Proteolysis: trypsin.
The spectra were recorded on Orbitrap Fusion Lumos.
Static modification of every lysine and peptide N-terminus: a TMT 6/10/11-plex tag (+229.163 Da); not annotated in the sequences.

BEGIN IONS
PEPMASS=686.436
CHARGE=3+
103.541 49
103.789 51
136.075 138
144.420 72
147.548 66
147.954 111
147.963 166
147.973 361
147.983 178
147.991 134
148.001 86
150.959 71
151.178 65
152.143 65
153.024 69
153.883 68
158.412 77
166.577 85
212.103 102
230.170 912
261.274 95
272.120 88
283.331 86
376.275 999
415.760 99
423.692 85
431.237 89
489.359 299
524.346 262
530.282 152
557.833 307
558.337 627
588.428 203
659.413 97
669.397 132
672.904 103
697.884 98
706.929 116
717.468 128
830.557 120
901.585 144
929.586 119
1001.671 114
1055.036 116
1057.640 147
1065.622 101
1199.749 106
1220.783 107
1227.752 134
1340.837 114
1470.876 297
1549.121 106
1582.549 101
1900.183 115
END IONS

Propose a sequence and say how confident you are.
EKNVQGIIEVLK
Conf.: 99%

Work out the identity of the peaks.
y1 = 376.275; y2 = 489.359; y3 = 588.428; y4 = 717.468; y5 = 830.557; b3^2 = 415.760; b4 = 929.586; b5 = 1057.640; b6^2 = 557.833; b7 = 1227.752; b8 = 1340.837; a4 = 901.585; a7 = 1199.749; whole tag = 230.170

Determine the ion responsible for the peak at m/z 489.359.
m/z 489.359 = y2; the last 2 residues (LK), charge 1+.